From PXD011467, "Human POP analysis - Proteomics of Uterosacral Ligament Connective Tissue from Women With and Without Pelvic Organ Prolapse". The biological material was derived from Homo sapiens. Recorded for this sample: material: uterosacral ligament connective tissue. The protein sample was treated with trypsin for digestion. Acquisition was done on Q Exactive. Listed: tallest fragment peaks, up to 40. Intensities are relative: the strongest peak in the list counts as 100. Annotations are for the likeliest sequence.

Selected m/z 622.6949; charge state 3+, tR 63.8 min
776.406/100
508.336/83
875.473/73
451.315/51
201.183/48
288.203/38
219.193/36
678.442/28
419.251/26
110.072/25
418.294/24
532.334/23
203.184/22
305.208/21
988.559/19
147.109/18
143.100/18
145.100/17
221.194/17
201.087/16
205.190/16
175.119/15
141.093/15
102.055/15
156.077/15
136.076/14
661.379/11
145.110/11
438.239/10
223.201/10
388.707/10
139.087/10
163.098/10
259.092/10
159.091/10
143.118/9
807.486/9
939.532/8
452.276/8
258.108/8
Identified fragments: {"imm E": 102.055, "internal AQ[+0.9840]": 201.087, "internal AQ[+0.9840]G": 258.108, "b1": 419.251, "y1": 451.315, "y2": 508.336, "b2": 532.334, "b3": 661.379, "y4": 678.442, "b4": 776.406, "y5": 807.486, "b5": 875.473, "b6": 988.559}
Peptide call: [+304.2054]-NIEDVIAQ[+0.9840]GIGK[+304.2054]
How sure: 0.98
Not ruled out: none close
PTMs: an iTRAQ 8-plex tag on the N-terminus, deamidation on Q8 and an iTRAQ 8-plex tag on K12
Formula: C68[13C]14H140N20[15N]2O26
Calculated mass: 1865.0720 Da
Cleavages seen: 10 of 11
Taxon: Homo sapiens
Observed mass: 1865.063 Da